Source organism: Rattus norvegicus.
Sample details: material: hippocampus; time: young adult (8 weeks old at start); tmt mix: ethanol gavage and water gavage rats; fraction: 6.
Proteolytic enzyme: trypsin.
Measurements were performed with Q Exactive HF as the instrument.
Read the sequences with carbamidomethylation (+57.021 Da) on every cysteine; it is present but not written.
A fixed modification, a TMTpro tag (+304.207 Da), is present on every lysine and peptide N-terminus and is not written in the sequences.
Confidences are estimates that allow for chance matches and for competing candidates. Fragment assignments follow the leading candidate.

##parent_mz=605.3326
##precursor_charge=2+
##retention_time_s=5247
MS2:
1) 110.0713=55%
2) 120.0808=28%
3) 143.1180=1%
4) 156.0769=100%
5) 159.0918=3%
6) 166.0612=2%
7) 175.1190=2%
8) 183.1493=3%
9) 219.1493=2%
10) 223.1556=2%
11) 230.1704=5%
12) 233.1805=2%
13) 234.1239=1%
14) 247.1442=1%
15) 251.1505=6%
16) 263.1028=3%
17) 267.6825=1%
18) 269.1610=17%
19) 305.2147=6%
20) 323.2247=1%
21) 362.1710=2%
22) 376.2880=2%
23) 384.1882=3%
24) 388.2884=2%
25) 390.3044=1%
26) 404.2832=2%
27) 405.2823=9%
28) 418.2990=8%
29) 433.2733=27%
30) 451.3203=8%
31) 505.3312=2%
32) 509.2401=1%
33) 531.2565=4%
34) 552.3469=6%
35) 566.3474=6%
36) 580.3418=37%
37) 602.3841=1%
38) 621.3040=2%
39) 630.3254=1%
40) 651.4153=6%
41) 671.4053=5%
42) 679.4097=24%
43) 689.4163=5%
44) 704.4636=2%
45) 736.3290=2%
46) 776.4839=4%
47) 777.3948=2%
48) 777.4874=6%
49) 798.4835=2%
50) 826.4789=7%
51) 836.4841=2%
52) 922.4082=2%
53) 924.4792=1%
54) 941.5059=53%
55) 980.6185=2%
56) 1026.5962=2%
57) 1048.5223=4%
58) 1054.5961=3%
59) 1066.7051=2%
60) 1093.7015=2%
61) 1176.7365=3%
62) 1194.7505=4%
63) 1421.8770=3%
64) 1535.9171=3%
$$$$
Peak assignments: 110.07 Imm-H | 120.08 Imm-F | 156.08 y1 | 219.15 int(FV-28) | 247.14 int(FV) | 251.15 y2-18 | 263.10 int(FD) | 269.16 y2 | 305.21 whole tag | 362.17 int(VFD) | 384.19 y3 | 405.28 a1 | 433.27 b1 | 509.24 int(FVFD) | 531.26 y4 | 552.35 a2 | 580.34 b2 | 630.33 y5 | 651.42 a3 | 679.41 b3 | 777.39 y6 | 798.48 a4 | 826.48 b4 | 924.48 b5-17 | 941.51 b5 | 1026.60 a6 | 1054.60 b6
Best match: QFVFDIH (strong); QFVFDLH (very weak)
PTMs: only the fixed ones
Chemical formula: C52[13C]7H85N11[15N]2O14
Share of listed intensity explained: 79%
Bond coverage: 6 of 6
Observed mass: 1208.651 Da
Residues whose order the peaks leave open: none